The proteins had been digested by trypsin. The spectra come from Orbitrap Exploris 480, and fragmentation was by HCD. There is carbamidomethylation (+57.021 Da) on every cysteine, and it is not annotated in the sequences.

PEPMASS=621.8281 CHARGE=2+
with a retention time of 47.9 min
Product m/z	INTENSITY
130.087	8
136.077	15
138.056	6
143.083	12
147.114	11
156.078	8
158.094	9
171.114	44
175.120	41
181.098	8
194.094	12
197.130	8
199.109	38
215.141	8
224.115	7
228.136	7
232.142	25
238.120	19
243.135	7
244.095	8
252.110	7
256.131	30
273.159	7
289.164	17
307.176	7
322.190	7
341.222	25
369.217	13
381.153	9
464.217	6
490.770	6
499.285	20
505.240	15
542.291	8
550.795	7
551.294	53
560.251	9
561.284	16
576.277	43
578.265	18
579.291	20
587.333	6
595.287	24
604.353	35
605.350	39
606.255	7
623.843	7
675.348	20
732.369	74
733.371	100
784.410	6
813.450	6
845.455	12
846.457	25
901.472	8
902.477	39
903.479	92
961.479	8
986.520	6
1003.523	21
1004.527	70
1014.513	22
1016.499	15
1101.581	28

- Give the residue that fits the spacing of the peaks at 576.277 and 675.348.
  The gap amounts to 99.071; the matching residue is valine (V) at residue mass 99.068.

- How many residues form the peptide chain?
  It has 13 residues.

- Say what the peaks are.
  [(175.120, "y1"), (289.164, "y2"), (505.240, "y4"), (576.277, "y5"), (675.348, "y6"), (732.369, "y7"), (845.455, "y8"), (902.477, "y9"), (1003.523, "y10"), (550.795, "y11(2+)"), (143.083, "b2"), (158.094, "y1-NH3"), (228.136, "internal GLG"), (238.120, "internal PTG-H2O"), (256.131, "internal PTG"), (341.222, "internal LGVA"), (369.217, "internal PTGL")]

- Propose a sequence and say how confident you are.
  AAPTGLGVASENR
Posterior probability: 0.99